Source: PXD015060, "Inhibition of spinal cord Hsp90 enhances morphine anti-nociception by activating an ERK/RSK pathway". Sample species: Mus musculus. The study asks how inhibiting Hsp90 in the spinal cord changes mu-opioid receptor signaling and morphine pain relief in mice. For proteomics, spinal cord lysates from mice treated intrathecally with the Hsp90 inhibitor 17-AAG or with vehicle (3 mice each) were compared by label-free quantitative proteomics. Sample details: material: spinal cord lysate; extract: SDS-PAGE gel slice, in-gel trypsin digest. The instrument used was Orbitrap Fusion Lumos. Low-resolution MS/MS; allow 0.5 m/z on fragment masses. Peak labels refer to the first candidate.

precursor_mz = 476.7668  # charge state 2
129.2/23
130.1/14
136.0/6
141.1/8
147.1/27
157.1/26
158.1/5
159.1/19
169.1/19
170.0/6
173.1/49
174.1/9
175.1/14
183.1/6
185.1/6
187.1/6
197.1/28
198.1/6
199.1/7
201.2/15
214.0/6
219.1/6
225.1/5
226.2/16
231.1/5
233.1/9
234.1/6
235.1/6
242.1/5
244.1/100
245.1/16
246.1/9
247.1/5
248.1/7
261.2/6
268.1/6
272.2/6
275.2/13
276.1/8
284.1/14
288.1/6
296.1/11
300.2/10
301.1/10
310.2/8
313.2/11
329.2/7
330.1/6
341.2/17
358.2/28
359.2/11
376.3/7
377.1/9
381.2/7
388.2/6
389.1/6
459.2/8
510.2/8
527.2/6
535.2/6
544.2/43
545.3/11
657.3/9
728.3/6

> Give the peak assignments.
147.1 -> y1; 244.1 -> y2; 358.2 -> y3; 544.2 -> y4; 657.3 -> y5; 329.2 -> y5(2+); 728.3 -> y6; 225.1 -> b2; 296.1 -> b3; 129.2 -> y1-H2O; 226.2 -> y2-H2O; 341.2 -> y3-NH3; 527.2 -> y4-NH3; 197.1 -> a2; 268.1 -> a3; 381.2 -> a4; 159.1 -> imm(W); 545.3 -> y4 isotope

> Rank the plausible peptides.
[Ammonia-loss]-QLALWNPK (secure, 99%)

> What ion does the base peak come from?
m/z 244.1 is y2: the last 2 residues (PK), charge 1+.

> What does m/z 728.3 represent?
m/z 728.3 corresponds to y6, i.e. the last 6 residues (ALWNPK), charge 1+.

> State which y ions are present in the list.
y1, y2, y3, y4, y5 and y6.